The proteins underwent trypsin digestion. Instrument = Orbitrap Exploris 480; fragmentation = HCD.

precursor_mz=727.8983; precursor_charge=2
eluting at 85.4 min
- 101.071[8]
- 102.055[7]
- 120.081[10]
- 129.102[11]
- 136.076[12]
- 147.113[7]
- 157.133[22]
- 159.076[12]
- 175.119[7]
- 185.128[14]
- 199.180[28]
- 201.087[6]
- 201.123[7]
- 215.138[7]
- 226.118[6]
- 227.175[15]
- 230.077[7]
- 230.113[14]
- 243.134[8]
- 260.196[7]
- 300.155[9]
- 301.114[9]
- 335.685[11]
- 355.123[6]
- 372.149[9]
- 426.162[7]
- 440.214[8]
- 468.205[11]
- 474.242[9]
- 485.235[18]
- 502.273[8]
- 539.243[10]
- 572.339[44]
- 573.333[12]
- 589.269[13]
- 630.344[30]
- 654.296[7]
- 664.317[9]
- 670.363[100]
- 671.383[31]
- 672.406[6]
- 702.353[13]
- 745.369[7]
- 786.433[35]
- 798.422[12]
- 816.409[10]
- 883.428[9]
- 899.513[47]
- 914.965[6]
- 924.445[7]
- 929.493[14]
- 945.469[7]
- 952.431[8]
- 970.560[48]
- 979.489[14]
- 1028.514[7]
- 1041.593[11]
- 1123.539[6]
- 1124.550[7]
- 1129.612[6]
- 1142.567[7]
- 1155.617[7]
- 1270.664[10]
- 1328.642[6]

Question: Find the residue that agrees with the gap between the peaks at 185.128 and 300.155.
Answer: The observed gap, 115.027, agrees with the residue mass of aspartate (D), 115.027.

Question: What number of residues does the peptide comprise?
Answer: It contains 15 residues.

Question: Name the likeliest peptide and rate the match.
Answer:
  ALDNAALDVPAGSLK	0.99

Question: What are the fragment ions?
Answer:
mz,ion
147.113,y1+
260.196,y2+
572.339,y6+
786.433,y8+
899.513,y9+
970.560,y10+
1041.593,y11+
1270.664,y13+
185.128,b2+
300.155,b3+
485.235,b5+
129.102,y1-H2O+
468.205,b5-NH3+
539.243,b6-NH3+
157.133,a2+
226.118,int(PAG)
301.114,int(DNA)
372.149,int(DNAA)
Probably co-isolated: SAAPQEDALSLAETQPAGNVGR [z=3] - b2+ 159.076, y1+ 175.119, b3+ 230.113, y5+ 502.273, y7+ 670.363, y8+ 798.422, y10+ 1028.514